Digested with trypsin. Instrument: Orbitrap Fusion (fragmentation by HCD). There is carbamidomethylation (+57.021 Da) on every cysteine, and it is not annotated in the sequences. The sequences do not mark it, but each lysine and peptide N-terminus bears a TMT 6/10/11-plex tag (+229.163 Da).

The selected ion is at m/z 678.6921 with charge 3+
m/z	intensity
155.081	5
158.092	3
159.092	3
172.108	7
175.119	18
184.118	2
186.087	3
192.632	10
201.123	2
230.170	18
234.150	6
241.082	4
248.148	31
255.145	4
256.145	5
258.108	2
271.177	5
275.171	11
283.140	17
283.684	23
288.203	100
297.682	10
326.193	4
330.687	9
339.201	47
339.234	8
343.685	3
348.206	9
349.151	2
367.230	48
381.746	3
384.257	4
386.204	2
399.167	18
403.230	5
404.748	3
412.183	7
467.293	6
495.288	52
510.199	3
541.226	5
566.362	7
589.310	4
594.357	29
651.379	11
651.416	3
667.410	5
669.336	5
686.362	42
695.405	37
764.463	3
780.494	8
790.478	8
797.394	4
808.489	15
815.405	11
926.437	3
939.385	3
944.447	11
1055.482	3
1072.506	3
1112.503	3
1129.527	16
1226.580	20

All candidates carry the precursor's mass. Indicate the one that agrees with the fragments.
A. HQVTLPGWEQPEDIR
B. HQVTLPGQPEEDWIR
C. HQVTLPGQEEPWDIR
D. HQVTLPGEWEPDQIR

C, that is, HQVTLPGQEEPWDIR.

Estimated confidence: 0.99
Interpreted peaks: int(PG) at 155.081, y_1-NH3 at 158.092, immonium W at 159.092, y_1 at 175.119, b_1^2 at 184.118, int(GQ) at 186.087, int(VT) at 201.123, tag ion at 230.170, b_2^2 at 248.148, int(QE) at 258.108, y_2-NH3 at 271.177, int(PGQ) at 283.140, y_2 at 288.203, b_3^2 at 297.682, b_4-H2O^2 at 339.201, a_1 at 339.234, y_5^2 at 343.685, b_4^2 at 348.206, b_1 at 367.230, y_3-NH3 at 386.204, int(PWD) at 399.167, y_3 at 403.230, b_5^2 at 404.748, int(PGQE) at 412.183, a_2 at 467.293, b_2 at 495.288, int(PGQEE) at 541.226, a_3 at 566.362, y_4 at 589.310, b_3 at 594.357, a_4 at 667.410, y_5-NH3 at 669.336, y_5 at 686.362, b_4 at 695.405, a_5 at 780.494, b_5-H2O at 790.478, y_6-H2O at 797.394, b_5 at 808.489, y_6 at 815.405, y_7-H2O at 926.437, y_7 at 944.447, y_8-NH3 at 1055.482, y_8 at 1072.506, y_9-NH3 at 1112.503, y_9 at 1129.527, y_10 at 1226.580